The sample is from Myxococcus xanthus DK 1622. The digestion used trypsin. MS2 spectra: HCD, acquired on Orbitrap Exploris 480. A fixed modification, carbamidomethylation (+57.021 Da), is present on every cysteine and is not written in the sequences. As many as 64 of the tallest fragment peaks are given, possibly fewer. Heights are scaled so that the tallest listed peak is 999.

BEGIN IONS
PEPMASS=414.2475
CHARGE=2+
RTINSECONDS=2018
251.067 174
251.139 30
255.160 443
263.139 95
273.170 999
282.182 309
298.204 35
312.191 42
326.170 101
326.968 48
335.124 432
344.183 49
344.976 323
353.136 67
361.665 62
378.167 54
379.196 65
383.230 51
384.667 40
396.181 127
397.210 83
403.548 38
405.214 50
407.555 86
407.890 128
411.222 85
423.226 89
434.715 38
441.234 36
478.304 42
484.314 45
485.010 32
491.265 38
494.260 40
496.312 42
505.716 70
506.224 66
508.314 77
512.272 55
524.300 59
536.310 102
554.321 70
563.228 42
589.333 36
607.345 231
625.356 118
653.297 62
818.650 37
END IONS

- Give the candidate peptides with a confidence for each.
  ELTPLALA, probability 0.95

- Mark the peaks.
  * 326.17 = b3-H2O
* 344.18 = b3
* 423.23 = b4-H2O
* 441.23 = b4
* 484.31 = y5
* 536.31 = b5-H2O
* 554.32 = b5
* 607.35 = b6-H2O
* 625.36 = b6

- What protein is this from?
  exoribonuclease II (MXAN_0024, Q1DGB6), residues 430 to 437.

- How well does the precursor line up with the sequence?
  Expected m/z 414.2473; deviation +0.5 ppm.